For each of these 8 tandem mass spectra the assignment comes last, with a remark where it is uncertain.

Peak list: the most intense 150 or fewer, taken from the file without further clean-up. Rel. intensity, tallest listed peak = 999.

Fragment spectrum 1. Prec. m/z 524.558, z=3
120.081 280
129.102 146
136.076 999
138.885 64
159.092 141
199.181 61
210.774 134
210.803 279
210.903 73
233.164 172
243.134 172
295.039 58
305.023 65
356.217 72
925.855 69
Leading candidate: not identified

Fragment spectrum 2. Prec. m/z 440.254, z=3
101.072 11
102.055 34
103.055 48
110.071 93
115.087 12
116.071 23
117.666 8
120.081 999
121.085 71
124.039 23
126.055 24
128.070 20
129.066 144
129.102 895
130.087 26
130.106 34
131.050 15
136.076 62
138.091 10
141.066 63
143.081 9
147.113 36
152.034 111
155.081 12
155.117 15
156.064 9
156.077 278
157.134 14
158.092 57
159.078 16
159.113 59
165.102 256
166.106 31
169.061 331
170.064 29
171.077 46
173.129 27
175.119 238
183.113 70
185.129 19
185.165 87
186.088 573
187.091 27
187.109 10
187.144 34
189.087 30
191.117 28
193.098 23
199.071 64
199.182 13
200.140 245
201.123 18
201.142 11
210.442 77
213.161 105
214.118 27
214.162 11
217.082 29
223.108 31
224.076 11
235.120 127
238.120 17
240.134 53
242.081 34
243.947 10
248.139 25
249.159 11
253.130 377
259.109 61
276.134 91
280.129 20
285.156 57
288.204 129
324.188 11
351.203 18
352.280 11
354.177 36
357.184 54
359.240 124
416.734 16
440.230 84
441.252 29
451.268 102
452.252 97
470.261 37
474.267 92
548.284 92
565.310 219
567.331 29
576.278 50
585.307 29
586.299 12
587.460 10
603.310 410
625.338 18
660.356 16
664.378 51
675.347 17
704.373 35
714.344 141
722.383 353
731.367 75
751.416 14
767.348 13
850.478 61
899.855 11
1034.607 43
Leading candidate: GQVLAKPGTITPH
Match probability: 0.99
Competing matches: none in contention
Mods: none; Calculated monoisotopic mass: 1317.7405 Da; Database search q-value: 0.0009
Peak annotations: immonium Q (101.07) | immonium H (110.07) | y1 (156.08) | a2 (158.09) | b2-NH3 (169.06) | b2-NH3 M+1 (170.06) | b2 (186.09) | b2 M+1 (187.09) | y2-H2O (235.12) | y2 (253.13) | b3 (285.16) | y3 (354.18) | y8-H2O(2+) (416.73) | b5-H2O (451.27) | b5-NH3 (452.25) | int PGTIT (470.26) | y7-H2O (704.37) | y7 (722.38) | y8 (850.48) | y10 (1034.61)

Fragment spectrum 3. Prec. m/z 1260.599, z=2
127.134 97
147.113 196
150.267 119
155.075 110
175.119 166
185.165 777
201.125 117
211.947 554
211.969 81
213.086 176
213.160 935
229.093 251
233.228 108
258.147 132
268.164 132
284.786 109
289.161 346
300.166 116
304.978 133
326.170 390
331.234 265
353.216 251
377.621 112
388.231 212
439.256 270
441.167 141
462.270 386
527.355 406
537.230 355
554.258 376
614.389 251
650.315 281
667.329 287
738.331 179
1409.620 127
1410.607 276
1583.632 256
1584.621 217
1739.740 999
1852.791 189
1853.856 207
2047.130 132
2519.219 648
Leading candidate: NNPDLILGVC[+71.0371]GC[+71.0371]MSQEESVVNR with an M+1 precursor
Match probability: 0.90
Competing matches: none in contention
Peak annotations: y1 (175.12) | b2 (229.09) | y2 (289.16) | int PDL (326.17) | y3 (388.23) | int PDLI (439.26) | b4 (441.17) | b5-NH3 (537.23) | b5 (554.26) | b6-NH3 (650.32) | b6 (667.33) | y12 (1409.62) | y13 (1583.63) | y15 (1739.74)

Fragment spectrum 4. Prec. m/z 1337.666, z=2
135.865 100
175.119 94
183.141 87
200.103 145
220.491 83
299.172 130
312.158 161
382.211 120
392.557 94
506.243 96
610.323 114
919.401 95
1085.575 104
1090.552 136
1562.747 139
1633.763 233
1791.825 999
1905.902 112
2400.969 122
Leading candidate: ESIAQVAAISAADEEVGSLIAE(me)AMER
Match probability: 0.30
Competing matches: none in contention
Peak annotations: y1 (175.12) | int AQ (200.10) | int AQV (299.17) | b3-H2O (312.16) | y4 (506.24) | b6-H2O (610.32) | y10 (1090.55) | y14 (1562.75) | y15 (1633.76) | y17 (1791.83)

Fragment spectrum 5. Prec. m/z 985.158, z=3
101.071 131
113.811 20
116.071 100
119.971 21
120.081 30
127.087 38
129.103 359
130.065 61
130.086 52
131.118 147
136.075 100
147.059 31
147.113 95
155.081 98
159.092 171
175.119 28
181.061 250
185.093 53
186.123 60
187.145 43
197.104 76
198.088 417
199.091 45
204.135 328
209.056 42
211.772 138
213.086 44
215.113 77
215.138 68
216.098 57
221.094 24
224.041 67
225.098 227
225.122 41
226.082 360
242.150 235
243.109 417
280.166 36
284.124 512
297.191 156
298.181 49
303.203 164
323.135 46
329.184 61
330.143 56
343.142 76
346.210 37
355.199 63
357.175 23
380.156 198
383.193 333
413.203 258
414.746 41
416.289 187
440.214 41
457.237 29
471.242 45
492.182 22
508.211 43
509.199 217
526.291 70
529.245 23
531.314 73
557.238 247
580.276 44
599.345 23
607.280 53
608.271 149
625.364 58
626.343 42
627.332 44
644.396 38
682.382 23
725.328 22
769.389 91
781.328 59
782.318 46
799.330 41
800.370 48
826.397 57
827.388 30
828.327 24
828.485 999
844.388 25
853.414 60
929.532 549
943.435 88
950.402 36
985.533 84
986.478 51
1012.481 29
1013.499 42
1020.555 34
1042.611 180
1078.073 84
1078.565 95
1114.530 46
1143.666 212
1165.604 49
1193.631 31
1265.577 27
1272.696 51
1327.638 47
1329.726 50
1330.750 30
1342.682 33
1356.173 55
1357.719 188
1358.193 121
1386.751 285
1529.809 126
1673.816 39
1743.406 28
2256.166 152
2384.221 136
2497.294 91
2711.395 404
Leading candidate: QNPGEVC[+71.0371]PAKWE[+14.0157]E[+14.0157]GGETLTPSLDLVGK
Match probability: 0.35
Competing matches: none in contention
Peak annotations: a1 (101.07) | int PG-CO (127.09) | y1-H2O (129.10) | y1-NH3 (130.09) | y1 (147.11) | int PG (155.08) | immonium W (159.09) | int PS (185.09) | y2-H2O (186.12) | int TL-CO (187.15) | y2 (204.14) | a2 (215.11) | int TL (215.14) | b2-H2O (225.10) | b2-NH3 (226.08) | b2 (243.11) | int PGE (284.12) | int PAK (297.19) | y3 (303.20) | b3-NH3 (323.14) | int WE[+14.0157] (330.14) | int C[+71.0371]PA (343.14) | b4-NH3 (380.16) | int PGEV (383.19) | int PSLD (413.20) | y8(2+) (414.75) | y4 (416.29) | int C[+71.0371]PAK (471.24) | b5-H2O (508.21) | b5-NH3 (509.20) | int PSLDL (526.29) | y5 (531.31) | int PGEVC[+71.0371] (557.24) | b6-H2O (607.28) | b6-NH3 (608.27) | y6 (644.40) | int PAKWE[+14.0157]E[+14.0157] (769.39) | b7-H2O (781.33) | b7-NH3 (782.32) | y8 (828.49) | y9 (929.53) | b9-NH3 (950.40) | y10 (1042.61) | y20(2+) (1078.07) | y20(2+) M+1 (1078.57) | y11 (1143.67) | y12 (1272.70) | y13 (1329.73) | y25(2+) (1356.17) | y14 (1386.75) | y15 (1529.81)

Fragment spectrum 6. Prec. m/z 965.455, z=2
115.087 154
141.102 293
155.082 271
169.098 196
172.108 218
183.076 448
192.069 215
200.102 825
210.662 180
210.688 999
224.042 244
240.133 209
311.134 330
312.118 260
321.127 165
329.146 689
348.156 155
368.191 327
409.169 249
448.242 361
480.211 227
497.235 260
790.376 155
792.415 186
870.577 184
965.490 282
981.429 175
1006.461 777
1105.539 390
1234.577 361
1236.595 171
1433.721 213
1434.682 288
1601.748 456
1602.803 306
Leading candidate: QAEPAAQEVSE(me)EAQSE(me)AK
Match probability: 0.20
Competing matches: QAEPAAQEVSEE(me)AQSE(me)AK (confidence 0.20)
The peaks do not settle the modification site.
Peak annotations for the first candidate: int PA-CO (141.10) | int PA (169.10) | a2 (172.11) | b2-NH3 (183.08) | b2 (200.10) | int PAA (240.13) | b3-H2O (311.13) | b3-NH3 (312.12) | b3 (329.15) | int PAAQ (368.19) | b4-NH3 (409.17) | y4 (448.24) | b5-NH3 (480.21) | b5 (497.24) | y9 (1006.46) | y10 (1105.54) | y11 (1234.58) | y15 (1601.75)

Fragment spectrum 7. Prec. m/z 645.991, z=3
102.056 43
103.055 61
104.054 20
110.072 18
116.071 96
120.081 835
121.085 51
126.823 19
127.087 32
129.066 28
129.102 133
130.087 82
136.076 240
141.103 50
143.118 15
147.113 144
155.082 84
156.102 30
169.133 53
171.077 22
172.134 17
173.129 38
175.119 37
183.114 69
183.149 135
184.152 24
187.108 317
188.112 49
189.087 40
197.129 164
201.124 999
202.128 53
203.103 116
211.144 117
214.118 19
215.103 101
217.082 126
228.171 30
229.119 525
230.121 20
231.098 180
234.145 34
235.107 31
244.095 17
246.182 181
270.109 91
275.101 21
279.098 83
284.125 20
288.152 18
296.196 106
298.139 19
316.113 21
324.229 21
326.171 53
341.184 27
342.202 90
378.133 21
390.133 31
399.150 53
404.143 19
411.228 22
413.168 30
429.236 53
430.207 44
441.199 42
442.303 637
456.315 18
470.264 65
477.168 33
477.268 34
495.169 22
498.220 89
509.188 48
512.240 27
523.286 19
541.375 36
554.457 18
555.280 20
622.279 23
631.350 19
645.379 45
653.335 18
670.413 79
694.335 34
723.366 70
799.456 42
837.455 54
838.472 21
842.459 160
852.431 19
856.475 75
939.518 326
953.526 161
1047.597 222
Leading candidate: unidentified

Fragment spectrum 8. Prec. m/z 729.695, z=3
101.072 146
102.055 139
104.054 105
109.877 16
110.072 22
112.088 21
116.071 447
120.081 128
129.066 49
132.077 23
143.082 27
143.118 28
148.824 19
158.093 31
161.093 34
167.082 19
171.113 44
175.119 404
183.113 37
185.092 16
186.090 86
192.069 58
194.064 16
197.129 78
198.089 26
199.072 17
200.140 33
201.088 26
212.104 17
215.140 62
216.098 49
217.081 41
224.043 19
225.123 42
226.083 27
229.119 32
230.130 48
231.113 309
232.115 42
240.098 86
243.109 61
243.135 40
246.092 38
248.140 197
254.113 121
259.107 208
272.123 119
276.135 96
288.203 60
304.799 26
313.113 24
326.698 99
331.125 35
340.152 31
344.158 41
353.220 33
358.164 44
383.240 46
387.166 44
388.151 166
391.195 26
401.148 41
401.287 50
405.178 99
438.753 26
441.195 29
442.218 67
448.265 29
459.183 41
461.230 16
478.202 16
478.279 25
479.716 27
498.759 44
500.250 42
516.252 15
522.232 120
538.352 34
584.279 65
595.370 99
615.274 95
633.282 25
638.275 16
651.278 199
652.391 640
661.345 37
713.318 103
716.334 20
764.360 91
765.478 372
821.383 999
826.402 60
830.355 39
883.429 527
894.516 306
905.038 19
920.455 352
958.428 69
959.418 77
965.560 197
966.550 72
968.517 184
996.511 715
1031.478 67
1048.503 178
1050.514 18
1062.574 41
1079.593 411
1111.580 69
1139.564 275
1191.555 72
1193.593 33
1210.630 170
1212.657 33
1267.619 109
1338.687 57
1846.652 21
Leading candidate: RPNTDELGLE(me)QVGIEMTDR
Match probability: 0.90
Competing matches: none in contention
Mods: methylation on E10; Calculated monoisotopic mass: 2186.0637 Da; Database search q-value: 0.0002
Peak annotations: immonium Q (101.07) | immonium E (102.06) | immonium M (104.05) | immonium R-NH3 (112.09) | y1-NH3 (158.09) | y1 (175.12) | int NTD-H2O (313.11) | int NTD (331.13) | int DEL-H2O (340.15) | int DEL (358.16) | y3 (391.20) | b8(2+) (442.22) | b9(2+) (498.76) | y9-NH3(2+) (516.25) | y4 (522.23) | b5 (584.28) | y5 (651.28) | b6 (713.32) | y6 (764.36) | y7 (821.38) | b7 (826.40) | b8 (883.43) | y8 (920.46) | a9 (968.52) | b9 (996.51) | y9-NH3 (1031.48) | y9 (1048.50) | a10 (1111.58) | b10 (1139.56) | y10 (1191.56) | b11 (1267.62)
Likely interfering peptide: QFELDTNQMNAEIGGHILR, 3+, precursor 729.36. Ions: b2 (276.14) | y2 (288.20) | y3 (401.29) | b3 (405.18) | y5 (595.37) | y6 (652.39) | y7 (765.48) | y8 (894.52) | y10 (1079.59) | y11 (1210.63) | y12 (1338.69)

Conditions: The biological source of the sample is Bacillus subtilis subsp. subtilis str. 168. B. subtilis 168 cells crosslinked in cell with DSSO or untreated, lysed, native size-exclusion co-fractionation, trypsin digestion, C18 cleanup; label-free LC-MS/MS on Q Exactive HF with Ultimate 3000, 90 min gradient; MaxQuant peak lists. Proteins were digested with trypsin.